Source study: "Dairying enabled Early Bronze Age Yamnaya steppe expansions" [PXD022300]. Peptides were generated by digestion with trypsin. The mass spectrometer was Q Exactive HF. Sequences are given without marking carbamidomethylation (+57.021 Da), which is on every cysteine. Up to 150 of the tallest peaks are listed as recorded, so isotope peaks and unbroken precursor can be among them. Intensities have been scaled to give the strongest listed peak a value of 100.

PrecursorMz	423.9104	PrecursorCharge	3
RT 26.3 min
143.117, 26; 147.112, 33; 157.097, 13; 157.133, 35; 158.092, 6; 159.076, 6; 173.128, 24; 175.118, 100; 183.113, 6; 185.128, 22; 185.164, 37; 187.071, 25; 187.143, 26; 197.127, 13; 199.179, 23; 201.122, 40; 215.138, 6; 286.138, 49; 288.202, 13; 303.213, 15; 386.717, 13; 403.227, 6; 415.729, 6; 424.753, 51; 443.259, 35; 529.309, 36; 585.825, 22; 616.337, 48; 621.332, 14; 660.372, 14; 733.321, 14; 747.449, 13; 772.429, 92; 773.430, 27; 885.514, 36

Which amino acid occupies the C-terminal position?
Arginine [R].

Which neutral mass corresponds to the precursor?
1268.709 Da, the result of (m/z minus 1.00728) times 3.

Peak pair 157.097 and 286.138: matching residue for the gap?
The gap amounts to 129.041; the matching residue is glutamate (E) at residue mass 129.043.

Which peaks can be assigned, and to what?
175.118	y1 +R
303.213	y2 +K
529.309	y4 +PE
616.337	y5 +S
772.429	y7 +GV
386.717	y7^2+
885.514	y8 +L
443.259	y8^2+
585.825	y11^2+ +GEV
157.097	b2 +VG
286.138	b3 +E
158.092	y1-17
159.076	int GE-28
187.071	int GE
773.430	y7 iso1

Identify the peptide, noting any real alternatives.
1. VGEVLGVSPEKR (high, 99%)

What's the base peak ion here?
That peak, m/z 175.118, is y1: the last residue (R), charge 1+.

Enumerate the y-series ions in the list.
y1, y2, y4, y5, y7, y8 and y11.

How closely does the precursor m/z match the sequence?
Referenced to the computed m/z of 423.9102, the error is +0.4 ppm.